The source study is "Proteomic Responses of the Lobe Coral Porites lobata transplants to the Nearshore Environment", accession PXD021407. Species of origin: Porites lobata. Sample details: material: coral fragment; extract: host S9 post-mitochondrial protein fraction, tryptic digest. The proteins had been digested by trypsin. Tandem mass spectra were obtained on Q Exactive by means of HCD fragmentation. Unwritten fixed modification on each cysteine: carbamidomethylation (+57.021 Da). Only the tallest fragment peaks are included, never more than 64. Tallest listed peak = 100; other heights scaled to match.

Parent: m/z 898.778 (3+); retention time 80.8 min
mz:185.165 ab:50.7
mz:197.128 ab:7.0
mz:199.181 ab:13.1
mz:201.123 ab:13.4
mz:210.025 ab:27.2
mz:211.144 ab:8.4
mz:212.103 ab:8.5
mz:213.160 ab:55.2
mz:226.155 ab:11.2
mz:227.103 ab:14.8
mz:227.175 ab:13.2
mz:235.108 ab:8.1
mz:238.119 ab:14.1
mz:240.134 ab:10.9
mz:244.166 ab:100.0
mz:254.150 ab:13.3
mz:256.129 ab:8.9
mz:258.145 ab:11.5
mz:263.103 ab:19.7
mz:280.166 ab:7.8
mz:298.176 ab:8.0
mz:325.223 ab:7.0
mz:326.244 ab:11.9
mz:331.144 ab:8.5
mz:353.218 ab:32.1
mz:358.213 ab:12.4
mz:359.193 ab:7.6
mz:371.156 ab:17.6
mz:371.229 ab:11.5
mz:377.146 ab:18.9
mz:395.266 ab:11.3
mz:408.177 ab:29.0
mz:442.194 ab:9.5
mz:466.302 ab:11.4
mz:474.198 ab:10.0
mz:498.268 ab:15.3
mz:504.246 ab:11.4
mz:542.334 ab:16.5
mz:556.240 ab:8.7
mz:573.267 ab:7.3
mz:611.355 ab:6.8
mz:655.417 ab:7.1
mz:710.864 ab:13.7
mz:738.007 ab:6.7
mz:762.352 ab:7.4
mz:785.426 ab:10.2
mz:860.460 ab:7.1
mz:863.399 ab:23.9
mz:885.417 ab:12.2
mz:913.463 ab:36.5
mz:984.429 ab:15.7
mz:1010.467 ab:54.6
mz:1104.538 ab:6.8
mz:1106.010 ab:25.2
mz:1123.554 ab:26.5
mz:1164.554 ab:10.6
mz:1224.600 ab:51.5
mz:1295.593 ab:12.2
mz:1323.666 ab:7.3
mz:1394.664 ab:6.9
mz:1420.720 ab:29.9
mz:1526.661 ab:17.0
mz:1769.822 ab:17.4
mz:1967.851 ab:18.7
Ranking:
- VIISAPSADAPMFVMGVNEDKYDPK: 0.90
Mods: none
Share of listed intensity explained: 36%
Bond coverage: 9 of 24
Protein match: Glyceraldehyde-3-phosphate dehydrogenase (PLOB_00039799, A0ABN8N263)
Residues: 168-192
Protein's organism: Porites lobata
Precursor neutral mass: 2693.312 Da
Identified fragments: 185.165: a2; 213.160: b2; 226.155: y2-18; 238.119: SAP-18 internal; 244.166: y2; 256.129: SAP internal; 326.244: b3; 359.193: y3; 371.156: PSAD internal; 395.266: b4-18; 442.194: PSADA internal; 466.302: b5-18; 504.246: y4-18; 885.417: y15^2; 1106.010: y20^2; 1164.554: y10; 1295.593: y11; 1394.664: y12; 1769.822: y15